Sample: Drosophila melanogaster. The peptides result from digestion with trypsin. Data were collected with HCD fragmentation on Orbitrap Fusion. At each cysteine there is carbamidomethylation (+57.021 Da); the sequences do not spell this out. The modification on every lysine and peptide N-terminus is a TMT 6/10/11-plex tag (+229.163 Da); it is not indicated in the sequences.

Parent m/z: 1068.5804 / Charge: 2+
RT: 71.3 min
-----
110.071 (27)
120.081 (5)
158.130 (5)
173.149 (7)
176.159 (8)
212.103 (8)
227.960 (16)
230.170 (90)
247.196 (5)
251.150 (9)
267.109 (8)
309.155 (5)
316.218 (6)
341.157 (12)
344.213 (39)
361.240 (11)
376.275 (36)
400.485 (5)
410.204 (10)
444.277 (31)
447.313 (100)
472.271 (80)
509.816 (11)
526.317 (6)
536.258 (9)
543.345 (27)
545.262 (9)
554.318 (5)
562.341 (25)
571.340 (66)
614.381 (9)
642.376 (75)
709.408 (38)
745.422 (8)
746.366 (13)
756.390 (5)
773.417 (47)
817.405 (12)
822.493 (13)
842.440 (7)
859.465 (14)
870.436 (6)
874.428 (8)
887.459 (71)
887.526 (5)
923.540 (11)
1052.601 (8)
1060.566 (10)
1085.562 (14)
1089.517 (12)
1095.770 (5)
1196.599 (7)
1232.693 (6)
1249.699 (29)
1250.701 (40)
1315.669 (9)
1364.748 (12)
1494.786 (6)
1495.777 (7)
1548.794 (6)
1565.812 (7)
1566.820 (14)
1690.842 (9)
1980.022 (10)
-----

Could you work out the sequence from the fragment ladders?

The precursor at m/z 1068.5804, charge 2+, has a neutral mass of 2135.146 Da.

The y-ion series, read from the C-terminus, with a start of 19.018 (water plus a proton):
y1 376.275: +357.257 = K(+229.16)
y2 447.313: +71.038 = A
y3 562.341: +115.028 = D
y4 709.408: +147.067 = F
y5 822.493: +113.085 = L/I
y6 923.540: +101.047 = T
y? 1249.699: +326.159 = a gap that this step does not resolve
y? 1494.786: +245.087 = a gap consistent with M + N
y? 1565.812: +71.026 = A
Step from the final y ion to the whole peptide (MH+): 570.34 = a gap that this step does not resolve

We read the b series from the N-terminus, starting from a proton (1.007):
b1 344.213: +343.206 = N with the terminal +229.16
b2 472.271: +128.058 = Q
b3 571.340: +99.069 = V
b4 642.376: +71.036 = A
b5 773.417: +131.041 = M
b6 887.459: +114.042 = N
b8 1085.562: +198.103 = a gap consistent with P + T

Joining the ladders at b 1085.562 and y 923.540: 128.06 = Q

Combined: NQVAMN[gap 198.103]QTLFDAK. These steps give only the mass of each gap. L = Leu or Ile.

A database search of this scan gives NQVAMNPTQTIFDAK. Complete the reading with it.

PT accounts for the 198.103 gap (calc. 198.100).
The peptide's calculated mass is 2135.145 Da.

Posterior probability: 99%
Explained peaks: 376.275 (y_1); 447.313 (y_2); 562.341 (y_3); 709.408 (y_4); 822.493 (y_5); 923.540 (y_6); 1249.699 (y_9); 1494.786 (y_11); 1565.812 (y_12); 344.213 (b_1); 472.271 (b_2); 571.340 (b_3); 642.376 (b_4); 773.417 (b_5); 887.459 (b_6); 1085.562 (b_8); 1548.794 (y_12-NH3); 554.318 (b_3-NH3); 756.390 (b_5-NH3); 870.436 (b_6-NH3); 1196.599 (b_9-NH3); 316.218 (a_1); 444.277 (a_2); 543.345 (a_3); 614.381 (a_4); 745.422 (a_5); 859.465 (a_6); 212.103 (internal NP); 120.081 (Imm-F); 230.170 (tag ion); 1250.701 (y_9 isotope); 1495.777 (y_11 isotope)